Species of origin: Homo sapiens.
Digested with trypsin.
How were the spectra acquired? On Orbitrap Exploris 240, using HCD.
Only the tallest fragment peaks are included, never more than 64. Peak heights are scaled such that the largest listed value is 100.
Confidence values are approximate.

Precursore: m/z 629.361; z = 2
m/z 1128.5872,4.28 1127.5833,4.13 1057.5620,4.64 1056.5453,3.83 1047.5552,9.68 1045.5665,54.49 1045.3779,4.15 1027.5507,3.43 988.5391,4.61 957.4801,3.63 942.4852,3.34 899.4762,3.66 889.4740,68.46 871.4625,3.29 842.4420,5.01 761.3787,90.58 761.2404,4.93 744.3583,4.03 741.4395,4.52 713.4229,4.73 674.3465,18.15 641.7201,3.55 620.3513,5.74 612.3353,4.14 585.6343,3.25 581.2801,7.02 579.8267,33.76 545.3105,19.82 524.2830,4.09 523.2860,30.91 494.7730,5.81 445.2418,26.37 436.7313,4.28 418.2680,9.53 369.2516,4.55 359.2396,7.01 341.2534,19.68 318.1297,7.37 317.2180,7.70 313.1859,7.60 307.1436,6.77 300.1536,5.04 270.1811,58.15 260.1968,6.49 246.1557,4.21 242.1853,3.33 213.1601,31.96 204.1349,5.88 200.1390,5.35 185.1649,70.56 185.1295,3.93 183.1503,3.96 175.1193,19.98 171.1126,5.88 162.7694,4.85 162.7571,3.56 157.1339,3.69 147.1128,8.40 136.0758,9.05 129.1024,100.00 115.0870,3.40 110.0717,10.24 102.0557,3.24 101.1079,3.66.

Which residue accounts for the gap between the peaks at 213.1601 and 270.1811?
Difference 57.0210, in line with glycine (G) (residue mass 57.0215).

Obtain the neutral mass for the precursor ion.
Computed: 1256.707 Da. Method: (m/z − 1.00728) × 2.

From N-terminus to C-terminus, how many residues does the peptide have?
It contains 12 residues.

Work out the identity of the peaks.
761.3787,y7
185.1649,a2
889.4740,y8
270.1811,b3
1045.5665,y10
579.8267,y11++
213.1601,b2
523.2860,y10++
445.2418,y8++
175.1193,y1
545.3105,y5
341.2534,a4
674.3465,y6
359.2396,y3
171.1126,internal IG
494.7730,y9++
620.3513,p-H2O++
300.1536,internal GEI
713.4229,b7
988.5391,y9
369.2516,b4
436.7313,y8-NH3++
246.1557,y2
744.3583,y7-NH3
185.1295,internal IA
157.1339,internal IA-CO
899.4762,b9
101.1079,imm. K
1027.5507,y10-H2O
242.1853,a3
871.4625,y8-H2O
102.0557,imm. E

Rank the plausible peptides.
VIGVKSEGEIAR, very strong, 99%

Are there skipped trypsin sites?
Yes; the enzyme missed 1, after K5.

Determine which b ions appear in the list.
b2, b3, b4, b7 and b9.

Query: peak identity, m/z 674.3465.
The ion at m/z 674.3465 is y6, corresponding to the last 6 residues (EGEIAR), charge 1+.